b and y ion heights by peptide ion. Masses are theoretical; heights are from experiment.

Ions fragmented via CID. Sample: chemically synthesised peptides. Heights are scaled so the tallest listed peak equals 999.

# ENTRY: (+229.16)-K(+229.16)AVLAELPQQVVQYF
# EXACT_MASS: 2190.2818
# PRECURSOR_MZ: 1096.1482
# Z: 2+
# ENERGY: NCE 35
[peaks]
1735.088 [90] [b12] 1636.020 [80] [b11]
1536.951 [60] [b10] 1408.893 [80] [b9]
1280.834 [10] [b8] 1183.781 [979] [b7]
1121.599 [40] [y9] 1070.697 [370] [b6]
1013.609 [290] [b14 2+] 1008.515 [220] [y8]
941.655 [120] [b5] 932.077 [999] [b13 2+]
870.618 [130] [b4] 868.048 [679] [b12 2+]
818.514 [569] [b11 2+] 783.404 [10] [y6]
768.979 [559] [b10 2+] 757.534 [90] [b3]
704.950 [90] [b9 2+] 658.465 [40] [b2]
640.921 [20] [b8 2+] 592.394 [140] [b7 2+]
587.428 [50] [b1] 457.208 [10] [y3]

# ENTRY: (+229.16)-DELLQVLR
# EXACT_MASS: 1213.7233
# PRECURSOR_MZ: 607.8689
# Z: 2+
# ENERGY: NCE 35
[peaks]
1040.619 [629] [b7] 927.535 [849] [b6]
870.541 [729] [y7] 828.466 [999] [b5]
741.498 [559] [y6] 700.408 [519] [b4]
628.414 [170] [y5] 587.324 [689] [b3]
515.330 [150] [y4] 474.240 [539] [b2]
387.271 [90] [y3] 371.253 [10] [y6 2+]
345.197 [589] [b1] 288.203 [60] [y2]
175.119 [120] [y1]

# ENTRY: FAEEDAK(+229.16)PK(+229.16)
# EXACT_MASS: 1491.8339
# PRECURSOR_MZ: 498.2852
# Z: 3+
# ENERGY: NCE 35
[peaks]
673.390 [30] [y8 2+] 663.262 [20] [b6]
637.871 [110] [y7 2+] 592.225 [20] [b5]
573.350 [70] [y6 2+] 559.290 [10] [b8 2+]
510.764 [999] [b7 2+] 508.829 [80] [y5 2+]
477.198 [120] [b4] 473.328 [649] [y2]
451.315 [70] [y4 2+] 415.797 [30] [y3 2+]
376.276 [20] [y1] 348.155 [20] [b3]
237.168 [20] [y2 2+] 219.113 [30] [b2]

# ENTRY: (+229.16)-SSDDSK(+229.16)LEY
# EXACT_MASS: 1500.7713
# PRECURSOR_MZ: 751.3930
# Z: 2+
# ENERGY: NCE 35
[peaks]
1191.662 [10] [b7] 1185.584 [100] [y8]
1098.552 [50] [y7] 983.525 [410] [y6]
868.498 [779] [y5] 781.466 [40] [y4]
721.320 [70] [b5] 660.856 [999] [b8 2+]
634.288 [849] [b4] 596.335 [350] [b7 2+]
539.793 [280] [b6 2+] 519.261 [500] [b3]
404.234 [30] [b2] 317.202 [50] [b1]

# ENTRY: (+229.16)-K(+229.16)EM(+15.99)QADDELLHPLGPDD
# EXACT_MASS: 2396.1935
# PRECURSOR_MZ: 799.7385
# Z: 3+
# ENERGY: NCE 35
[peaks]
1647.866 [40] [b10] 1292.656 [20] [b7]
1220.579 [40] [y11] 1105.552 [60] [y10]
1026.545 [40] [b14 2+] 998.035 [100] [b13 2+]
892.966 [899] [b11 2+] 863.426 [40] [y8]
824.437 [999] [b10 2+] 767.855 [559] [y14 2+]
750.342 [100] [y7] 716.471 [60] [b2]
711.353 [240] [b8 2+] 646.831 [240] [b7 2+]
613.283 [739] [y6] 610.793 [20] [y11 2+]
589.318 [160] [b6 2+] 587.428 [20] [b1]
531.805 [20] [b5 2+] 516.230 [40] [y5]
403.146 [140] [y4] 358.739 [20] [b2 2+]
346.124 [60] [y3]

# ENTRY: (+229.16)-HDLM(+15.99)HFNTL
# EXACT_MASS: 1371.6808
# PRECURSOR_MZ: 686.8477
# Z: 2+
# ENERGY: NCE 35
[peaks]
1026.503 [122] [b6] 1006.466 [20] [y8]
891.439 [82] [y7] 879.434 [224] [b5]
778.355 [41] [y6] 742.376 [224] [b4]
631.320 [245] [y5] 621.300 [550] [b8 2+]
595.340 [102] [b3] 570.777 [999] [b7 2+]
513.755 [204] [b6 2+] 494.261 [41] [y4]
482.256 [347] [b2] 440.221 [265] [b5 2+]
367.229 [41] [b1]

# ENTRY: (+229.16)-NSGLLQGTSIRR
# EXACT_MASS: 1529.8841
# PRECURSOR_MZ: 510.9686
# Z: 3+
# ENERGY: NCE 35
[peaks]
1200.679 [11] [b10] 1087.594 [11] [b9]
1000.562 [11] [b8] 899.515 [32] [b7]
842.493 [64] [b6] 817.464 [42] [y7]
714.435 [393] [b5] 689.405 [574] [y6]
678.893 [957] [b11 2+] 632.384 [53] [y5]
601.351 [999] [b4] 594.346 [85] [y11 2+]
550.830 [64] [y10 2+] 531.336 [64] [y4]
522.320 [11] [y9 2+] 488.267 [276] [b3]
465.778 [106] [y8 2+] 444.304 [42] [y3]
431.245 [42] [b2] 409.236 [138] [y7 2+]
345.206 [96] [y6 2+] 344.213 [53] [b1]
331.220 [21] [y2] 316.696 [42] [y5 2+]
266.172 [21] [y4 2+] 175.119 [181] [y1]

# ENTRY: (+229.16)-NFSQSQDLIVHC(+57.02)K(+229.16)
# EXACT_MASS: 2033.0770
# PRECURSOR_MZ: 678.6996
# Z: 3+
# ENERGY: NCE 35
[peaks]
1361.726 [170] [b10] 1262.658 [160] [b9]
1149.574 [240] [b8] 1113.629 [20] [y7]
1036.490 [509] [b7] 998.602 [30] [y6]
921.463 [70] [b6] 885.518 [160] [y5]
845.943 [50] [y12 2+] 829.912 [100] [b12 2+]
793.404 [110] [b5] 772.434 [619] [y4]
749.896 [230] [b11 2+] 706.372 [310] [b4]
664.863 [50] [y9 2+] 621.347 [40] [y8 2+]
578.314 [120] [b3] 557.318 [90] [y7 2+]
536.306 [999] [y2] 499.805 [230] [y6 2+]
491.282 [140] [b2] 443.263 [110] [y5 2+]
386.720 [130] [y4 2+] 376.276 [390] [y1]
344.213 [70] [b1] 337.186 [400] [y3 2+]

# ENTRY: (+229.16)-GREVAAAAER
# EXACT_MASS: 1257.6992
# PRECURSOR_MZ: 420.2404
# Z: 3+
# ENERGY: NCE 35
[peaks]
955.552 [10] [b8] 816.421 [30] [y8]
813.478 [10] [b6] 687.378 [60] [y7]
588.310 [120] [y6] 542.801 [999] [b9 2+]
517.273 [170] [y5] 486.765 [50] [y9 2+]
478.280 [559] [b8 2+] 446.236 [110] [y4]
443.293 [220] [b2] 408.714 [70] [y8 2+]
407.243 [100] [b6 2+] 375.199 [90] [y3]
371.724 [90] [b5 2+] 344.193 [10] [y7 2+]
336.206 [40] [b4 2+] 304.162 [70] [y2]
294.659 [10] [y6 2+] 287.192 [160] [b1]
259.140 [10] [y5 2+] 222.150 [100] [b2 2+]
175.119 [220] [y1]

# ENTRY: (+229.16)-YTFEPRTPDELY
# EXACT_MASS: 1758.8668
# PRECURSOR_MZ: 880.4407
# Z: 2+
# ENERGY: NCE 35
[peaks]
1465.716 [10] [b10] 1367.648 [130] [y11]
1266.600 [60] [y10] 1124.594 [10] [b7]
1119.532 [30] [y9] 1023.546 [30] [b6]
990.489 [969] [y8] 789.904 [250] [b11 2+]
770.392 [999] [b4] 737.335 [20] [y6]
733.362 [360] [b10 2+] 668.840 [709] [b9 2+]
641.350 [90] [b3] 636.288 [20] [y5]
611.327 [10] [b8 2+] 562.801 [20] [b7 2+]
512.277 [40] [b6 2+] 494.281 [60] [b2]
393.234 [80] [b1]